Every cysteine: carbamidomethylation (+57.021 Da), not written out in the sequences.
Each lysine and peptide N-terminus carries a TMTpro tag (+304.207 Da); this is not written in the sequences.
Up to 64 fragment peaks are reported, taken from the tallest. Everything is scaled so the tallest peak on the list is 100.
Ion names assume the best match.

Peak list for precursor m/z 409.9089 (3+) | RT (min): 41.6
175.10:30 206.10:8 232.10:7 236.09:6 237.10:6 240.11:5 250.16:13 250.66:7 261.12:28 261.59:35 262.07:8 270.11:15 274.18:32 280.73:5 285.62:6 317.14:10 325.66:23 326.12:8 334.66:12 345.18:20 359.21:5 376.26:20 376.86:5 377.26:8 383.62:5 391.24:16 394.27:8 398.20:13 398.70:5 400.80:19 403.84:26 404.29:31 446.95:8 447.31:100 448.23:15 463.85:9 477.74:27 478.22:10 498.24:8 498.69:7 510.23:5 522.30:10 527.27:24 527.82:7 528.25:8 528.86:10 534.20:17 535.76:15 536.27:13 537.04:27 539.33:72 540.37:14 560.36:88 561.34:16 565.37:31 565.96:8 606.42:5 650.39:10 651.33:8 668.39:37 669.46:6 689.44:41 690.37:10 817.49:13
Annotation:
b2	447.31
b3	560.36
y4	539.33
b4	689.44
y5	668.39
y2	274.18
precursor-H2O+++	404.29
y1	175.10
b6++	477.74
b7++	527.27
b4++	345.18
b1	376.26
y6++	391.24
b3 isotope	561.34
b2 isotope	448.23
y4++	270.11
y4 isotope	540.37
b5	817.49
y5++	334.66
b4 isotope	690.37
y4-NH3	522.30
y5-H2O	650.39
y3-NH3	394.27
y3++	206.10
y5 isotope	669.46
Likeliest peptide: AALEQHVR (prob. 99%)
Mods: only the fixed ones | Monoisotopic mass: 1226.7056 Da | Error: -0.6 ppm | Backbone bonds with an ion: 7 of 7 | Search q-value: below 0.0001 | Measured neutral mass: 1226.705 Da | Stretches of unproven order: none

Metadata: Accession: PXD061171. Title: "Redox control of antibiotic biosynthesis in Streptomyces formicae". The sample material stems from Streptomyces formicae. The study examines how the formicamycin biosynthetic gene cluster in Streptomyces formicae is regulated by its pathway-specific regulators, including the redox-sensitive MarR-family repressor ForJ. Whole-cell proteomics compared wild type with a forJ deletion mutant grown on solid medium, using TMT16plex multiplexing with high-pH reversed-phase fractionation. Enzyme used for proteolysis: trypsin. The mass spectrometer used was Orbitrap Eclipse, with CID as the fragmentation method. Fragments were measured at unit resolution, so match them within 0.5 m/z.